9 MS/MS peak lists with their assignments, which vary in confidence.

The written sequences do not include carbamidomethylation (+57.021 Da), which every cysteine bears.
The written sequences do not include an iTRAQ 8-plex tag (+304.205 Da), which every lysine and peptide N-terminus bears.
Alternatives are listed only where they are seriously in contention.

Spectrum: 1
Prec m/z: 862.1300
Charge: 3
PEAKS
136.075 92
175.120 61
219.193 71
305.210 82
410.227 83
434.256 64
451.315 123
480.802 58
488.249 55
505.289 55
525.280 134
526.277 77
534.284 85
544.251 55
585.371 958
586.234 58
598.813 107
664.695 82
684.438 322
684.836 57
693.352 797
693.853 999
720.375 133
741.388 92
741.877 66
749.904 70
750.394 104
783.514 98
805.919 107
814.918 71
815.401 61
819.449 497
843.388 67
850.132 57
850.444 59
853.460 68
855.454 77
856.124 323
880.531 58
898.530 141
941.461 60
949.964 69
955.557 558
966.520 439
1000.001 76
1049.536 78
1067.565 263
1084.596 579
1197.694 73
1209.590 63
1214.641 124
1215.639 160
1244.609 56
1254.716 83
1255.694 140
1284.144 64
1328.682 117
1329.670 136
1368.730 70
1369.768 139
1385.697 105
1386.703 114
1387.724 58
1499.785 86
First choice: EASQVFTFDGLEGDVVPSLLR selected as M+1
How sure: near certain
Assigned peaks: y1+ 175.12 | y5+ 585.37 | y6+ 684.44 | y7+ 783.51 | y8+ 898.53 | y9+ 955.56 | y10+ 1084.60 | y11+ 1197.69 | y12+ 1254.72 | b1+ 434.26 | b2+ 505.29 | b4+ 720.38 | b5+ 819.45 | b6+ 966.52 | b7+ 1067.57 | b8+ 1214.64 | b9+ 1329.67 | b10+ 1386.70 | b11+ 1499.79 | y8-H2O+ 880.53 | y10-NH3++ 534.28 | y14-H2O++ 749.90 | y14-NH3++ 750.39 | b7-H2O+ 1049.54 | precursor-NH3+++ 856.12 | intact tag 305.21 | b8+ isotope 1215.64

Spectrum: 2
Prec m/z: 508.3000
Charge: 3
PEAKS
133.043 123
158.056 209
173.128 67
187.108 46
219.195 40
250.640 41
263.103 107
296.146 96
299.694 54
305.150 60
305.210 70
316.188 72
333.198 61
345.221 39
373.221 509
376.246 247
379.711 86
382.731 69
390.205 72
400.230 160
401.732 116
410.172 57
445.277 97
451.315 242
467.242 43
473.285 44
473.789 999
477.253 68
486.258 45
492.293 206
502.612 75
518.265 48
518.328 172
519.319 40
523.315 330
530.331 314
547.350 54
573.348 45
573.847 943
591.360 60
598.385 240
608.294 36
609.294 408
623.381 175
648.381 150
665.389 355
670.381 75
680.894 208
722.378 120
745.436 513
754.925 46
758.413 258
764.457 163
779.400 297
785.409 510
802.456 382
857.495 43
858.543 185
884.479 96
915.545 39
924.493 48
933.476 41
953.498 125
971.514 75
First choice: AAAFVCFK selected as M+1
How sure: near certain
Assigned peaks: y1+ 451.32 | y2+ 598.39 | y2++ 299.69 | y3+ 758.41 | y3++ 379.71 | y4+ 857.50 | b1+ 376.25 | b3+ 518.33 | b4+ 665.39 | b5+ 764.46 | b6+ 924.49 | immonium C(cam) 133.04 | intact tag 305.21

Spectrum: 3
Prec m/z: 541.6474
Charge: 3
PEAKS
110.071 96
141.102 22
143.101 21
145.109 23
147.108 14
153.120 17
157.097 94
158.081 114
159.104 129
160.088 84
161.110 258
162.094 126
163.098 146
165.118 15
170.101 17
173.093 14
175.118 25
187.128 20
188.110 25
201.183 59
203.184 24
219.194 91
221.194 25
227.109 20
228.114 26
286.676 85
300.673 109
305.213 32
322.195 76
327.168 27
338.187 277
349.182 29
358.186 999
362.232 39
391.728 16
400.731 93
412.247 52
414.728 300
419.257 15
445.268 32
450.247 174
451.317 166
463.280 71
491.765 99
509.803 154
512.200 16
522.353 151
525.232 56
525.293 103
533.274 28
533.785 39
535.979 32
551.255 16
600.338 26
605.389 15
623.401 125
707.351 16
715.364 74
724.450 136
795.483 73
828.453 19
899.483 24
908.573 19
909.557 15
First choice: GTHDLATTAK
How sure: near certain
Assigned peaks: y1+ 451.32 | y2+ 522.35 | y3+ 623.40 | y4+ 724.45 | y5+ 795.48 | y6+ 908.57 | b1+ 362.23 | b2+ 463.28 | b3+ 600.34 | b3++ 300.67 | b4+ 715.36 | b4++ 358.19 | b5+ 828.45 | b5++ 414.73 | b6+ 899.48 | b6++ 450.25 | y3-H2O+ 605.39 | b2-H2O+ 445.27 | b4-H2O++ 349.18 | b7-H2O++ 491.77 | internal AT 173.09 | immonium H 110.07 | intact tag 305.21

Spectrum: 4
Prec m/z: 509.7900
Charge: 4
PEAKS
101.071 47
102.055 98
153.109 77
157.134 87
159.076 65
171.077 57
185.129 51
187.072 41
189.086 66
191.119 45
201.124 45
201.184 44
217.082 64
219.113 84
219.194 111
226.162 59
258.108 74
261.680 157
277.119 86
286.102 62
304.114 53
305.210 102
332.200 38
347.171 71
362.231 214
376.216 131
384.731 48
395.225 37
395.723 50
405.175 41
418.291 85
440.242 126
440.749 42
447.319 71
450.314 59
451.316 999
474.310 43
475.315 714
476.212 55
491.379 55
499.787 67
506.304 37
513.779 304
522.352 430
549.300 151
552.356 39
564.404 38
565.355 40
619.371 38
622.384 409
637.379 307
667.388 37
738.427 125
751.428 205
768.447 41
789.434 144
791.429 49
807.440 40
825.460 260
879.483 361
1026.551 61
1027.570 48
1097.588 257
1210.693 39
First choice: GLFEQFAISTDAK selected as M+1
How sure: near certain
Assigned peaks: y1+ 451.32 | y1++ 226.16 | y2+ 522.35 | y2++ 261.68 | y3+ 637.38 | y4+ 738.43 | y5+ 825.46 | b1+ 362.23 | b2+ 475.32 | b3+ 622.38 | b4+ 751.43 | b5+ 879.48 | b6+ 1026.55 | b7+ 1097.59 | y3-H2O+ 619.37 | y5-H2O+ 807.44 | a2+ 447.32 | internal AI-CO 157.13 | internal DA-CO 159.08 | internal ST-H2O 171.08 | internal AI 185.13 | internal DA 187.07 | internal ST 189.09 | internal FA-CO 191.12 | internal IS 201.12 | internal TD 217.08 | internal FA 219.11 | internal EQ 258.11 | internal FE 277.12 | internal STD-H2O 286.10 | internal STD 304.11 | internal QFA 347.17 | internal FEQ 405.18 | internal EQFA 476.21 | immonium Q 101.07 | immonium E 102.06 | intact tag 305.21

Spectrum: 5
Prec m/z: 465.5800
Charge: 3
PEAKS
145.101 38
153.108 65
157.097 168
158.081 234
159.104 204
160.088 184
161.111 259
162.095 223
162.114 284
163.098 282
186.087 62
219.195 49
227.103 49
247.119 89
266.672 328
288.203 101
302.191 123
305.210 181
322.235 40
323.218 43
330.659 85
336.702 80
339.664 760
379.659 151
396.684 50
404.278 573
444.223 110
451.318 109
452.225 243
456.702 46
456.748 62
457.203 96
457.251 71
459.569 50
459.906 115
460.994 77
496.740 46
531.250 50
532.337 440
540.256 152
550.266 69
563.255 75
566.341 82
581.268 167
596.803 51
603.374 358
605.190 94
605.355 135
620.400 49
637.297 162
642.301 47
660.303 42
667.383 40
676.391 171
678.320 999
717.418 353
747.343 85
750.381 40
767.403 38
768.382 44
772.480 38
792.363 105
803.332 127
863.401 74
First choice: VQANPEGGRY
How sure: near certain
Assigned peaks: y4+ 452.23 | y5+ 581.27 | y6+ 678.32 | y6++ 339.66 | y7+ 792.36 | y7++ 396.68 | y8+ 863.40 | b1+ 404.28 | b2+ 532.34 | b3+ 603.37 | b4+ 717.42 | y5-H2O+ 563.26 | y6-H2O+ 660.30 | y6-H2O++ 330.66 | precursor-NH3+++ 459.91 | internal AN 186.09 | internal PE 227.10 | intact tag 305.21

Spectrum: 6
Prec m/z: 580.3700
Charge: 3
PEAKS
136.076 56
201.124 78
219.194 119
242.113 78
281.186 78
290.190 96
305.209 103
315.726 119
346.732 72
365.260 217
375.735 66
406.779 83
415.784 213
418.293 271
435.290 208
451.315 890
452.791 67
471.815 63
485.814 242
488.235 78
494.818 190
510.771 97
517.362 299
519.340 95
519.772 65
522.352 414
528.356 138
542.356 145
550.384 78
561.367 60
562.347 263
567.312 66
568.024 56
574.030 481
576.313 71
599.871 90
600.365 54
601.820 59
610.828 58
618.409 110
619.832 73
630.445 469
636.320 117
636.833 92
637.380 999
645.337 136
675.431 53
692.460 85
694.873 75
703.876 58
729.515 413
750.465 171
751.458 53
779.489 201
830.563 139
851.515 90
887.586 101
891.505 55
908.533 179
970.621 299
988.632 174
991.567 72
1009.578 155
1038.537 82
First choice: LVIVTGTIDAK selected as M+1
How sure: near certain
Assigned peaks: y1+ 451.32 | y2+ 522.35 | y3+ 637.38 | y4+ 750.47 | y4++ 375.74 | y5+ 851.52 | y6+ 908.53 | y7+ 1009.58 | b1+ 418.29 | b2+ 517.36 | b3+ 630.45 | b4+ 729.52 | b5+ 830.56 | b6+ 887.59 | b7+ 988.63 | y6-NH3+ 891.51 | y7-H2O+ 991.57 | b7-H2O+ 970.62 | precursor-H2O+++ 574.03 | internal VT 201.12 | intact tag 305.21

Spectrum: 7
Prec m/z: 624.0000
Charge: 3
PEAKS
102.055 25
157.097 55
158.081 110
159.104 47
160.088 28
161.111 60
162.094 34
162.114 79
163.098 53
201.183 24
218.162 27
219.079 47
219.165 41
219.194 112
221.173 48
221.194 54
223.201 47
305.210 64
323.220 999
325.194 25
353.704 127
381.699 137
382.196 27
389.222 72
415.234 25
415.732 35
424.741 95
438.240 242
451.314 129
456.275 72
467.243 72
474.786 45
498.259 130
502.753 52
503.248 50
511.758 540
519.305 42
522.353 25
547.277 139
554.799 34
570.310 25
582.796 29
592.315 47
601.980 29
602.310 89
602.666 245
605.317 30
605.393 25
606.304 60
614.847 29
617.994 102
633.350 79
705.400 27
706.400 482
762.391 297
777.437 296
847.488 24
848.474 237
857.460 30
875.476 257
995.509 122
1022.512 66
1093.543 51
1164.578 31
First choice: DVNELM[Oxidation]AAGS[Dehydrated]EK
How sure: toss-up
Could also be: DVNELM[Oxidation]AAGSE[Dehydrated]K (long shot)
Assigned peaks, taking the likeliest candidate: y1+ 451.31 | y3++ 325.19 | y4+ 706.40 | y4++ 353.70 | y5+ 777.44 | y5++ 389.22 | y6+ 848.47 | y6++ 424.74 | y7+ 995.51 | y7++ 498.26 | y8++ 554.80 | b2+ 519.31 | b3+ 633.35 | b4+ 762.39 | b5+ 875.48 | b6+ 1022.51 | b7+ 1093.54 | b8+ 1164.58 | y6-H2O++ 415.73 | b5-H2O+ 857.46 | precursor-CH4SO+++ 602.67 | precursor-H2O+++ 617.99 | internal M[Oxidation]A 219.08 | immonium E 102.06 | intact tag 305.21

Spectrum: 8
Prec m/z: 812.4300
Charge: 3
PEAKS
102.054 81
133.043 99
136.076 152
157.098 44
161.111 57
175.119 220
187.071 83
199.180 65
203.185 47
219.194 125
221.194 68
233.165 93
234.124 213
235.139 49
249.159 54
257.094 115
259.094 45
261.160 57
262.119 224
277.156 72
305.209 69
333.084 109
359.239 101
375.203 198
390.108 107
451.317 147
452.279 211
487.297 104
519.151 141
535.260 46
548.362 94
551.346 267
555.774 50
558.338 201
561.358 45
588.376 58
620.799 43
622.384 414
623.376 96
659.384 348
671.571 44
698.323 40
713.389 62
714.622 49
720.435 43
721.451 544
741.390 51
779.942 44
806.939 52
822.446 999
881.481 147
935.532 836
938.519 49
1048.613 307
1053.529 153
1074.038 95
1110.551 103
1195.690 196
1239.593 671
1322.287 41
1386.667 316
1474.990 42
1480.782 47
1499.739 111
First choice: FVAVCGDGEFIIYTAQALR selected as M+1
How sure: near certain
Assigned peaks: y1+ 175.12 | y3+ 359.24 | y4+ 487.30 | y5+ 558.34 | y6+ 659.38 | y7+ 822.45 | y8+ 935.53 | y9+ 1048.61 | y10+ 1195.69 | b1+ 452.28 | b2+ 551.35 | b3+ 622.38 | b4+ 721.45 | b5+ 881.48 | b7+ 1053.53 | b8+ 1110.55 | b9+ 1239.59 | b10+ 1386.67 | b11+ 1499.74 | internal GE 187.07 | internal FI-CO 233.17 | internal IY-CO 249.16 | internal FI 261.16 | internal IY 277.16 | internal CGD 333.08 | internal CGDG 390.11 | immonium E 102.05 | immonium C(cam) 133.04 | immonium Y 136.08 | intact tag 305.21

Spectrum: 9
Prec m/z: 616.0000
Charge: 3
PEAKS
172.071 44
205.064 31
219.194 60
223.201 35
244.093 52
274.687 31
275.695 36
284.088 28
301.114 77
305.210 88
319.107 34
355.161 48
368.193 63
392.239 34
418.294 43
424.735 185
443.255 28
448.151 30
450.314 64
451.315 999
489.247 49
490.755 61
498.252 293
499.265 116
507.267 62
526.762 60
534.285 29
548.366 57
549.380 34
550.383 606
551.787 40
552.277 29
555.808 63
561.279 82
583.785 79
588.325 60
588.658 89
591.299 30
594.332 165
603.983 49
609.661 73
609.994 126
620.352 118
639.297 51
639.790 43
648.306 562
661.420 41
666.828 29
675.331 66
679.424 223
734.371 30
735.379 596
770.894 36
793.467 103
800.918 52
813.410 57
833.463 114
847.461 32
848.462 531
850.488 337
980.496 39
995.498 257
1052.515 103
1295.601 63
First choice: SDLDLM[Oxidation]GNEVK selected as M+1
How sure: near certain
Assigned peaks: y1+ 451.32 | y2+ 550.38 | y2++ 275.70 | y3+ 679.42 | y4+ 793.47 | y5+ 850.49 | y6++ 499.27 | y7++ 555.81 | b1+ 392.24 | b2+ 507.27 | b3+ 620.35 | b4+ 735.38 | b5+ 848.46 | b6+ 995.50 | b7+ 1052.52 | b9+ 1295.60 | y3-H2O+ 661.42 | y5-NH3+ 833.46 | y6-NH3+ 980.50 | y6-NH3++ 490.76 | precursor-CH4SO+++ 594.33 | precursor-H2O+++ 609.66 | precursor-NH3+++ 609.99 | internal GN 172.07 | internal M[Oxidation]G 205.06 | internal NE 244.09 | internal GNE 301.11 | internal M[Oxidation]GN 319.11 | intact tag 305.21

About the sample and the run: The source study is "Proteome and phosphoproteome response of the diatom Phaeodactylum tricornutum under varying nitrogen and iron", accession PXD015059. Sample: Phaeodactylum tricornutum. Proteins were cut into peptides with trypsin. Recorded on LTQ Orbitrap Velos.